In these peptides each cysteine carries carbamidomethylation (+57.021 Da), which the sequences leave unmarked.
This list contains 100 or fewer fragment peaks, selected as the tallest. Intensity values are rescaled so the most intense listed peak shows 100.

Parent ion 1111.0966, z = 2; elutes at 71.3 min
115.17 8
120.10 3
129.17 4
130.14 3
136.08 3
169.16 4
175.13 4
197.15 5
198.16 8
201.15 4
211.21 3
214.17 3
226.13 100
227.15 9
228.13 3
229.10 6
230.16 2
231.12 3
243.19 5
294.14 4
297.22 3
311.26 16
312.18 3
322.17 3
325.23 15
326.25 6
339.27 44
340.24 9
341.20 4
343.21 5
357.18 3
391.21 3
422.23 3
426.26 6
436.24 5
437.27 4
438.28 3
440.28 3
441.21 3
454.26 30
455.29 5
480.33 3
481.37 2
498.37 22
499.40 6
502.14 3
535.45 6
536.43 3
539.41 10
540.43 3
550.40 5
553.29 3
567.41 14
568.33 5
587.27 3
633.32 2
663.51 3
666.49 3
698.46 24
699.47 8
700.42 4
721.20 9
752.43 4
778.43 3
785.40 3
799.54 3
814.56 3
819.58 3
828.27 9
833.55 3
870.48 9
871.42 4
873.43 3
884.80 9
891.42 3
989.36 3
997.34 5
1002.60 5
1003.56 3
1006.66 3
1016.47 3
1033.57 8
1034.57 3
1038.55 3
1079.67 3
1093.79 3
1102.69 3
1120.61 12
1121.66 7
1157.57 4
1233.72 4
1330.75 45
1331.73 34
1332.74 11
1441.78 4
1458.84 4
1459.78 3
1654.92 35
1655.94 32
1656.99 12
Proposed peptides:
1. DLPQIPVQPISYGDAEPLLR (confidence 0.99)
Modified residues: none; Formula: C101H161N25O31; Theoretical neutral mass: 2220.1790 Da; Error: -0.2 ppm; Matched intensity: 50%; Backbone bonds with an ion: 13 of 19; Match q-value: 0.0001; Observed mass: 2220.179 Da; Stretches of unproven order: D1-L2, P6-V7, G13-D14, A15-E16, P17-L19
Interpreted peaks:
mz,ion
1330.75,y12
1654.92,y15
1331.73,y12 13C
1655.94,y15 13C
454.26,b4
698.46,y6
498.37,y4
567.41,b5
1120.61,y10
539.41,a5
870.48,y8
884.80,y16^2
828.27,y15^2
721.20,y13-H2O^2
699.47,y6 13C
1033.57,y9
1121.66,y10 13C
326.25,b3
426.26,a4
229.10,b2
499.40,y4 13C
436.24,b4-H2O
455.29,b4 13C
568.33,b5 13C
550.40,b5-NH3
175.13,y1
201.15,a2
871.42,y8 13C
1458.84,y13
1233.72,y11
1441.78,y13-NH3
1034.57,y9 13C
136.08,imm(Y)
873.43,b8-H2O
1016.47,y9-NH3
480.33,y4-H2O
211.21,b2-H2O
1459.78,y13 13C

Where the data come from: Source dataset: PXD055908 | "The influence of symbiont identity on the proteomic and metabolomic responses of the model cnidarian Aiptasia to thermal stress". The sample derives from Exaiptasia diaphana. The sample: material: host tissue fraction (symbionts removed). Digestion was done with trypsin. These are HCD spectra acquired on Orbitrap Fusion Lumos. MS2 resolution: low (0.5 m/z tolerance).